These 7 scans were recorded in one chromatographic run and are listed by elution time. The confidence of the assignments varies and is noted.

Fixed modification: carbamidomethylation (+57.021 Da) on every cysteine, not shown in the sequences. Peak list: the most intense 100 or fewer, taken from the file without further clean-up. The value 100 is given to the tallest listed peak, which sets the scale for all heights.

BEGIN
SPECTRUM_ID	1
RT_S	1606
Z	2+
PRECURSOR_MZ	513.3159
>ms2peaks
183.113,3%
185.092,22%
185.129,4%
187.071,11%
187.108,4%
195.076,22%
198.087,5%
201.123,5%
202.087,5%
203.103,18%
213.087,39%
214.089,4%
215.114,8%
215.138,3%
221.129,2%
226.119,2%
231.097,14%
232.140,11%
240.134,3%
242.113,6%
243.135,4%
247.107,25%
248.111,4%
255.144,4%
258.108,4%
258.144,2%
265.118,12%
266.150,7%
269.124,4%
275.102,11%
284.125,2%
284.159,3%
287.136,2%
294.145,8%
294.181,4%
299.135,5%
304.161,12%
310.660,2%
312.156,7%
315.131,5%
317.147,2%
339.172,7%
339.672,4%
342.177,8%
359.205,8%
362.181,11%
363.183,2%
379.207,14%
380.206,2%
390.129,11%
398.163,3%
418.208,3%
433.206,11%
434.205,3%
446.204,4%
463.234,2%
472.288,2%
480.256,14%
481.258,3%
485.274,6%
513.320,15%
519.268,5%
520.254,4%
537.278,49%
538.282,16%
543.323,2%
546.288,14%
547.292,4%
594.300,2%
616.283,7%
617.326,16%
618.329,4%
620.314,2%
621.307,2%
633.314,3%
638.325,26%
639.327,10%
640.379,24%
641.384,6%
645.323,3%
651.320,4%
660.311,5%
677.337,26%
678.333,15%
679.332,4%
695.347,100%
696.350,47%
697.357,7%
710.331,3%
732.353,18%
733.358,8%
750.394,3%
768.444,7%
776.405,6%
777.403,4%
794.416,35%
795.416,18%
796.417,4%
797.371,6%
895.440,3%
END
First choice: no peptide assigned
Precursor neutral mass: 1024.617 Da

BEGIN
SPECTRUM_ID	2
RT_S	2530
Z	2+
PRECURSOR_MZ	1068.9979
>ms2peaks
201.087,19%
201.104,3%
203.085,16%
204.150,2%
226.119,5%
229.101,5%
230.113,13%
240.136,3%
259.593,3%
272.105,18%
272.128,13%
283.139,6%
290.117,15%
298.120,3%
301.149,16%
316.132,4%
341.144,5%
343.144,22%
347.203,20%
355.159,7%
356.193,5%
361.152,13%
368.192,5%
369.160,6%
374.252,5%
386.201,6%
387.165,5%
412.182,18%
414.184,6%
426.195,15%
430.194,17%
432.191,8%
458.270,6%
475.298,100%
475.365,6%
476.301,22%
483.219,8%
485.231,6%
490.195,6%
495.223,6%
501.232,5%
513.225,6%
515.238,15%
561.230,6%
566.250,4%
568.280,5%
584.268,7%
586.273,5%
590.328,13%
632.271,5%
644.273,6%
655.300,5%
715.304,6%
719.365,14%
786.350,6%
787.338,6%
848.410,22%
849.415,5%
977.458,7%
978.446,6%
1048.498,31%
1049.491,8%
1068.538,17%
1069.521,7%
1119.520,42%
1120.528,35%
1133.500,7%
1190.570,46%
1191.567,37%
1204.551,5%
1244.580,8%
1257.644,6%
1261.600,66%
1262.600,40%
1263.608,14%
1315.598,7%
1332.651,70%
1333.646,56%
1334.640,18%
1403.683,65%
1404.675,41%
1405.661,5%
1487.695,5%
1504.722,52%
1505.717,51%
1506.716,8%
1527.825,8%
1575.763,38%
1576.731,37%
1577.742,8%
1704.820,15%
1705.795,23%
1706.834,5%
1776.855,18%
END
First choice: AMSAAEATAAAAAAEEEDTRAK picked at isotope +1 99%
Chemical formula: C85H142N26O36S
Matched intensity: 72%
Cleavages seen: 18 of 21
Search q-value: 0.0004
Precursor neutral mass: 2135.981 Da (M+1 peak)
Stretches of unproven order: A1-M2, R20-K22
Assigned peaks: [(374.252, "y3"), (475.298, "y4"), (590.328, "y5"), (719.365, "y6"), (848.410, "y7"), (977.458, "y8"), (1048.498, "y9"), (1119.520, "y10"), (1190.570, "y11"), (1261.600, "y12"), (1332.651, "y13"), (1403.683, "y14"), (1504.722, "y15"), (1575.763, "y16"), (1704.820, "y17"), (203.085, "b2"), (290.117, "b3"), (361.152, "b4"), (432.191, "b5"), (561.230, "b6"), (632.271, "b7"), (458.270, "y4-NH3"), (1244.580, "y12-NH3"), (1315.598, "y13-NH3"), (1487.695, "y15-NH3"), (272.105, "b3-H2O"), (343.144, "b4-H2O"), (414.184, "b5-H2O"), (715.304, "b8-H2O"), (786.350, "b9-H2O"), (201.087, "int. AE"), (230.113, "int. SAA"), (476.301, "y4+i"), (849.415, "y7+i"), (1120.528, "y10+i"), (1191.567, "y11+i"), (1262.600, "y12+i"), (1263.608, "y12+2i"), (1333.646, "y13+i"), (1334.640, "y13+2i"), (1404.675, "y14+i"), (1505.717, "y15+i"), (1506.716, "y15+2i")]

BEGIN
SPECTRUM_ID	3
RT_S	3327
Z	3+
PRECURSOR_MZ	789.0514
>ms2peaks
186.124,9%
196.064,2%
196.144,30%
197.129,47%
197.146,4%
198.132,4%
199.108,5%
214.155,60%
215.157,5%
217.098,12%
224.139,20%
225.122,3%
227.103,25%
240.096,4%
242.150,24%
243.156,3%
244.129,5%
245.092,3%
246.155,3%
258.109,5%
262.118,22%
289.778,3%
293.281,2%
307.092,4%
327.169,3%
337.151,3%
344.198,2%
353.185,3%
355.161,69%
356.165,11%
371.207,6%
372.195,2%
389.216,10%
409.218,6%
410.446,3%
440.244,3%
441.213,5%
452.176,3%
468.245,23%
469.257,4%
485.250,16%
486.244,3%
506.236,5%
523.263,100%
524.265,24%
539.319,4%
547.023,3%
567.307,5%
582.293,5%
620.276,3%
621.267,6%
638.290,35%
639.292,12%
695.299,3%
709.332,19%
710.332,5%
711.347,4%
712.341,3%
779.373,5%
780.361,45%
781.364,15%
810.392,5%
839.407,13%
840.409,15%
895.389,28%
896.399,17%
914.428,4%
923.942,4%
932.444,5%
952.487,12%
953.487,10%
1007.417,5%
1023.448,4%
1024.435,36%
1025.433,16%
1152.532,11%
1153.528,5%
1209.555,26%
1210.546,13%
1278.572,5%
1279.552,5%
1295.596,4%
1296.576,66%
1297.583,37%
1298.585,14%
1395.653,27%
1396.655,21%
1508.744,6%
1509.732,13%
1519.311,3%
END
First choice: QLFNPEQLVSGKEDAAN[+0.9840]NYAR 99%
Chemical formula: C102H157N29O36
Mass error: -0.9 ppm
Matched intensity: 80%
Cleavages seen: 15 of 20
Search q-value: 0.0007
Precursor neutral mass: 2364.132 Da
Stretches of unproven order: Q1-L2, N4-Q7, A20-R21
Assigned peaks: [(246.155, "y2"), (409.218, "y3"), (523.263, "y4"), (638.290, "y5"), (709.332, "y6"), (355.161, "y6^2"), (780.361, "y7"), (895.389, "y8"), (1024.435, "y9"), (1152.532, "y10"), (1209.555, "y11"), (1296.576, "y12"), (1395.653, "y13"), (1508.744, "y14"), (242.150, "b2"), (389.216, "b3"), (506.236, "y4-NH3"), (621.267, "y5-NH3"), (1007.417, "y9-NH3"), (1278.572, "y12-H2O"), (1279.552, "y12-NH3"), (810.392, "y15-NH3^2"), (224.139, "b2-H2O"), (225.122, "b2-NH3"), (371.207, "b3-H2O"), (372.195, "b3-NH3"), (485.250, "b4-H2O"), (486.244, "b4-NH3"), (582.293, "b5-H2O"), (711.347, "b6-H2O"), (712.341, "b6-NH3"), (839.407, "b7-H2O"), (952.487, "b8-H2O"), (214.155, "a2"), (186.124, "int. GK"), (199.108, "int. PE-CO"), (227.103, "int. PE"), (240.096, "int. EQ-H2O"), (244.129, "int. VSG"), (258.109, "int. EQ"), (262.118, "int. FN"), (468.245, "int. PEQL"), (215.157, "a2+i"), (243.156, "b2+i"), (524.265, "y4+i"), (639.292, "y5+i"), (710.332, "y6+i"), (781.364, "y7+i"), (896.399, "y8+i"), (953.487, "b8-H2O+i"), (1025.433, "y9+i"), (1153.528, "y10+i"), (1297.583, "y12+i"), (1298.585, "y12+2i"), (1396.655, "y13+i")]

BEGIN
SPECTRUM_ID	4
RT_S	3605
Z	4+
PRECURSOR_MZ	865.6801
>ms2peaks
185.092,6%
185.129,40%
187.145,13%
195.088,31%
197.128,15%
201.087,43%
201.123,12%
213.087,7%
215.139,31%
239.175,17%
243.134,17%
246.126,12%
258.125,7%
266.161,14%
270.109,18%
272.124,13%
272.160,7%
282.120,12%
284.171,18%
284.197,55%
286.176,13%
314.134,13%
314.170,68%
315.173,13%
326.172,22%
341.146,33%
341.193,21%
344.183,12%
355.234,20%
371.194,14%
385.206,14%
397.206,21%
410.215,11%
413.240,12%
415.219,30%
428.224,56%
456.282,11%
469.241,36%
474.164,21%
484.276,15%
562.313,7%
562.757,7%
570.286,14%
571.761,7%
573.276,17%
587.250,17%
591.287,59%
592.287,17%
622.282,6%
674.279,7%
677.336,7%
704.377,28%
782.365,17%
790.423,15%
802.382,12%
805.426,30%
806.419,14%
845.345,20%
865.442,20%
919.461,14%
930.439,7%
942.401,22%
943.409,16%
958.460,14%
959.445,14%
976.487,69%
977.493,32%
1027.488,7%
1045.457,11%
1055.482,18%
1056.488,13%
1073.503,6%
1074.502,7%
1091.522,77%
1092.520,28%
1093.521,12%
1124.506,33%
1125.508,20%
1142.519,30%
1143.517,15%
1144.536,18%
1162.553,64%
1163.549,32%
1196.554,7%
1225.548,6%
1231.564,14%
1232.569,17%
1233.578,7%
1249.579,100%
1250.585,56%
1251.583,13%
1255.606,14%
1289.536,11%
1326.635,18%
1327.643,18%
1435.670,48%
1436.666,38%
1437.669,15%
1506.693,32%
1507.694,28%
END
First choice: AVIAELTPDGAKPSECISIAWSADGNTLYSGHK picked at isotope +1 98%
Chemical formula: C151H236N40O51S
Matched intensity: 77%
Cleavages seen: 16 of 32
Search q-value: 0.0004
Precursor neutral mass: 3458.691 Da (M+1 peak)
Stretches of unproven order: A1-I3, L6-I19, H32-K33
Assigned peaks: [(284.171, "y2"), (341.193, "y3"), (428.224, "y4"), (591.287, "y5"), (704.377, "y6"), (805.426, "y7"), (919.461, "y8"), (976.487, "y9"), (326.172, "y9^3"), (1091.522, "y10"), (1162.553, "y11"), (1249.579, "y12"), (1435.670, "y13"), (1506.693, "y14"), (284.197, "b3"), (355.234, "b4"), (484.276, "b5"), (1327.643, "b26^2"), (266.161, "y2-H2O"), (410.215, "y4-H2O"), (573.276, "y5-H2O"), (344.183, "y6-NH3^2"), (958.460, "y9-H2O"), (959.445, "y9-NH3"), (1073.503, "y10-H2O"), (1074.502, "y10-NH3"), (1144.536, "y11-H2O"), (1231.564, "y12-H2O"), (1232.569, "y12-NH3"), (456.282, "a5"), (185.092, "int. PS"), (185.129, "int. IA"), (187.145, "int. LT-CO"), (195.088, "int. GH"), (197.128, "int. LT-H2O"), (201.087, "int. AE"), (201.123, "int. IS"), (213.087, "int. PD"), (215.139, "int. LT"), (243.134, "int. EL"), (258.125, "int. AW"), (270.109, "int. PDG"), (272.160, "int. SIA"), (282.120, "int. SGH"), (314.134, "int. TPD"), (314.170, "int. IAE"), (341.146, "int. PDGA"), (413.240, "int. VIAE"), (415.219, "int. AELT"), (469.241, "int. PDGAK"), (474.164, "int. PSEC"), (587.250, "int. PSECI"), (674.279, "int. PSECIS"), (315.173, "int. IAE+i"), (592.287, "y5+i"), (977.493, "y9+i"), (1092.520, "y10+i"), (1093.521, "y10+2i"), (1163.549, "y11+i"), (1233.578, "y12-NH3+i"), (1250.585, "y12+i"), (1251.583, "y12+2i"), (1436.666, "y13+i"), (1437.669, "y13+2i"), (1507.694, "y14+i")]

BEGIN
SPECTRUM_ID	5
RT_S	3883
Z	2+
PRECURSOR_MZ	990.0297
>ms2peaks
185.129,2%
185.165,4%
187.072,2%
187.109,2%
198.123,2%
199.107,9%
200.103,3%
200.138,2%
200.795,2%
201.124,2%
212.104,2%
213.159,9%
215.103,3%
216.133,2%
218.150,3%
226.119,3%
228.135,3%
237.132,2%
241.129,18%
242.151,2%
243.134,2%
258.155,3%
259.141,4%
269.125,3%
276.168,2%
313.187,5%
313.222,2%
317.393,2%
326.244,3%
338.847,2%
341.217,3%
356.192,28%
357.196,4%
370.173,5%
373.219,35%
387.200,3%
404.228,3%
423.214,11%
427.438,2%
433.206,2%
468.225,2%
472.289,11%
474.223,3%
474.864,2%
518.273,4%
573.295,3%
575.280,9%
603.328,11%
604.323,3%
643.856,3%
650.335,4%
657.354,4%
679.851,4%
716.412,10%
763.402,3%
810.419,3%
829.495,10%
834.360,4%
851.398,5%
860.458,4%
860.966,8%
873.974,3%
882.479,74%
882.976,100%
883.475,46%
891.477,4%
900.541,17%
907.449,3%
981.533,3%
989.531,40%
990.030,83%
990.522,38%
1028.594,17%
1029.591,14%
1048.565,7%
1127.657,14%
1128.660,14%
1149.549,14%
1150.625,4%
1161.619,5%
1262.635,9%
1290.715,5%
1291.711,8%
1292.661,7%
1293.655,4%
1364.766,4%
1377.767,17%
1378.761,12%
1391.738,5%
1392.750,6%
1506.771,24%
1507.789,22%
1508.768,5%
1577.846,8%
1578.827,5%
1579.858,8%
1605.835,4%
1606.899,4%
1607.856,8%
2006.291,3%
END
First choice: VDTRESYVQALLMVPTR picked at isotope +1 99%
Chemical formula: C86H144N24O27S
Matched intensity: 70%
Cleavages seen: 12 of 16
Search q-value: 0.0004
Precursor neutral mass: 1978.045 Da (M+1 peak)
Stretches of unproven order: V1-D2, T3-E5, T16-R17
Assigned peaks: [(276.168, "y2"), (373.219, "y3"), (472.289, "y4"), (603.328, "y5"), (716.412, "y6"), (829.495, "y7"), (900.541, "y8"), (1028.594, "y9"), (1127.657, "y10"), (1290.715, "y11"), (1377.767, "y12"), (882.479, "y15^2"), (215.103, "b2"), (851.398, "b7"), (1149.549, "b10"), (575.280, "b10^2"), (1262.635, "b11"), (1506.771, "b13"), (1605.835, "b14"), (258.155, "y2-H2O"), (259.141, "y2-NH3"), (356.192, "y3-NH3"), (873.974, "y15-NH3^2"), (834.360, "b7-NH3"), (679.851, "b12-NH3^2"), (187.109, "a2"), (989.531, "p^2"), (185.129, "int. AL"), (199.107, "int. PT"), (200.103, "int. QA"), (200.138, "int. VQ-CO"), (228.135, "int. VQ"), (313.187, "int. QAL"), (387.200, "int. TRE"), (357.196, "y3-NH3+i"), (882.976, "y15^2+i"), (883.475, "y15^2+2i"), (990.030, "p^2+i"), (1029.591, "y9+i"), (1128.660, "y10+i"), (1291.711, "y11+i"), (1378.761, "y12+i")]

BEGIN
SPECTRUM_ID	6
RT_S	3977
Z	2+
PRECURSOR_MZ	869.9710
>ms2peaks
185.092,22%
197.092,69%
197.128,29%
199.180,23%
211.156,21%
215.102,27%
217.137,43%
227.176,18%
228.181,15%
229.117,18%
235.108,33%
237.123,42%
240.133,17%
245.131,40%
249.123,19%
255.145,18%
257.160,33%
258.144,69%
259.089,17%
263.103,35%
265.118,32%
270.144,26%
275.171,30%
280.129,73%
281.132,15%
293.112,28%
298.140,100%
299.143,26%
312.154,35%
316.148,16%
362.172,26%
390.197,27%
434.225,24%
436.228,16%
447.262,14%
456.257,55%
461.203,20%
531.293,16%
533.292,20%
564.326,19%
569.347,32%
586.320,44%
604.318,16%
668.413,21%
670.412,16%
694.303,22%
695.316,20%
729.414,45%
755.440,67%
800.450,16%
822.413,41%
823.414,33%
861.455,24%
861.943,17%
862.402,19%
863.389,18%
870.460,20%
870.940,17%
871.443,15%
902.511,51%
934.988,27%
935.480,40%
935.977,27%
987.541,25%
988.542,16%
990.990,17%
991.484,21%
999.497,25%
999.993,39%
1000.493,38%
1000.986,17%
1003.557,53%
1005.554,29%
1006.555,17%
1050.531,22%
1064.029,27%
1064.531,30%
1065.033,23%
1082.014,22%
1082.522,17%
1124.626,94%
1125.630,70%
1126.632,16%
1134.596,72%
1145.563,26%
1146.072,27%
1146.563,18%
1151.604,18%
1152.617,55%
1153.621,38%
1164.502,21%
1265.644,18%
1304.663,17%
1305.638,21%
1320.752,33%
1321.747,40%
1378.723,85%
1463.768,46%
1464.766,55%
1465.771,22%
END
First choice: RVPLGFTFSFPVDQK picked at isotope +1 80% or something unlisted 20%
Precursor neutral mass: 1737.927 Da (M+1 peak)
Assigned peaks: [(275.171, "y2"), (390.197, "y3"), (586.320, "y5"), (670.412, "b6"), (1005.554, "b9"), (1152.617, "b10"), (1463.768, "b13"), (257.160, "y2-H2O"), (258.144, "y2-NH3"), (1050.531, "y9-H2O"), (1464.766, "y13-H2O"), (987.541, "b9-H2O"), (1134.596, "b10-H2O"), (1124.626, "a10"), (988.542, "b9-H2O+i"), (1006.555, "b9+i"), (1125.630, "a10+i"), (1126.632, "a10+2i"), (1153.621, "b10+i"), (1465.771, "y13-H2O+i")]

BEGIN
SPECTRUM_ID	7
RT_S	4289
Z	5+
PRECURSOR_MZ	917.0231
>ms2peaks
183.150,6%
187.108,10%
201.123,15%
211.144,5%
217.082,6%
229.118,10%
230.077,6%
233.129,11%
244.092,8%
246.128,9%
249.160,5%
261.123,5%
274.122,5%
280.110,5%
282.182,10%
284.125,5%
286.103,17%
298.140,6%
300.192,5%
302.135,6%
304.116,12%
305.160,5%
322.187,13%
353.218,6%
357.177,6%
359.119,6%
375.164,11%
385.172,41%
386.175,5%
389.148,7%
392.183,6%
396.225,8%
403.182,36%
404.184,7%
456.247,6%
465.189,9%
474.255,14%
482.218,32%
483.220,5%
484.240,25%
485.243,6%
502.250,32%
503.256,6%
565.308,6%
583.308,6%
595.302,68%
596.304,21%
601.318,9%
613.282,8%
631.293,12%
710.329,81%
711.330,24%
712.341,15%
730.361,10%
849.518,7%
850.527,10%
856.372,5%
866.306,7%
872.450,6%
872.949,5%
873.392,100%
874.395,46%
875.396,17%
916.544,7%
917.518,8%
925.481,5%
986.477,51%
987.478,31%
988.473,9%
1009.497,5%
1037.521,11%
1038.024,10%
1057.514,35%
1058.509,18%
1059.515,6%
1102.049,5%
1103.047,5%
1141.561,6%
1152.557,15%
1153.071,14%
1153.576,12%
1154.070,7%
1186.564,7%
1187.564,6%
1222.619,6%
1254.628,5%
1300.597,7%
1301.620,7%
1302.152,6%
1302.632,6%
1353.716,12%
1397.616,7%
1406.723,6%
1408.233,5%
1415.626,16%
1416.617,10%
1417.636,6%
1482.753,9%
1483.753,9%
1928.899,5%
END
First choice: VSDTVVEPYNTTLSVHQLVENSDESM[+15.9949]CIDNEALYDICFR picked at isotope +2 80% or VSDTVVEPYNTTLSVHQLVEN[+0.9840]SDESM[+15.9949]CIDNEALYDICFR picked at isotope +1 5% or something unlisted 15%
A deamidated peptide is hard to tell from a heavier isotope of the unmodified one.
Precursor neutral mass: 4580.079 Da (M+2 peak)
Assigned peaks for the first candidate: [(322.187, "y2"), (482.218, "y3"), (595.302, "y4"), (710.329, "y5"), (873.392, "y6"), (986.477, "y7"), (1057.514, "y8"), (1186.564, "y9"), (1300.597, "y10"), (1415.626, "y11"), (187.108, "b2"), (302.135, "b3"), (403.182, "b4"), (502.250, "b5"), (601.318, "b6"), (730.361, "b7"), (305.160, "y2-NH3"), (465.189, "y3-NH3"), (856.372, "y6-NH3"), (1397.616, "y11-H2O"), (284.125, "b3-H2O"), (385.172, "b4-H2O"), (484.240, "b5-H2O"), (583.308, "b6-H2O"), (474.255, "a5"), (201.123, "int. TV"), (217.082, "int. DT"), (229.118, "int. VE"), (230.077, "int. DN"), (233.129, "int. PY-CO"), (244.092, "int. EN"), (246.128, "int. CI-CO"), (261.123, "int. PY"), (274.122, "int. CI"), (282.182, "int. TVV-H2O"), (286.103, "int. SDT-H2O"), (300.192, "int. TVV"), (304.116, "int. SDT"), (359.119, "int. DNE"), (375.164, "int. PYN"), (389.148, "int. CID"), (392.183, "int. LYD"), (456.247, "int. LVEN"), (386.175, "b4-H2O+i"), (404.184, "b4+i"), (483.220, "y3+i"), (485.243, "b5-H2O+i"), (503.256, "b5+i"), (596.304, "y4+i"), (711.330, "y5+i"), (874.395, "y6+i"), (875.396, "y6+2i"), (987.478, "y7+i"), (988.473, "y7+2i"), (1058.509, "y8+i"), (1059.515, "y8+2i"), (1187.564, "y9+i")]

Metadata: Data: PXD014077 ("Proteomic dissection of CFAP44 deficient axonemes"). The origin of the sample is Leishmania mexicana MHOM/GT/2001/U1103. The study asks how loss of the axonemal protein CFAP44 changes the protein composition of the Leishmania mexicana flagellar axoneme. Flagellar skeletons were purified from CFAP44 knockout promastigotes and the parental Cas9 T7 line and compared by label-free quantitative proteomics. Digestion was done with trypsin. Note that the data were acquired on Q Exactive with HCD fragmentation.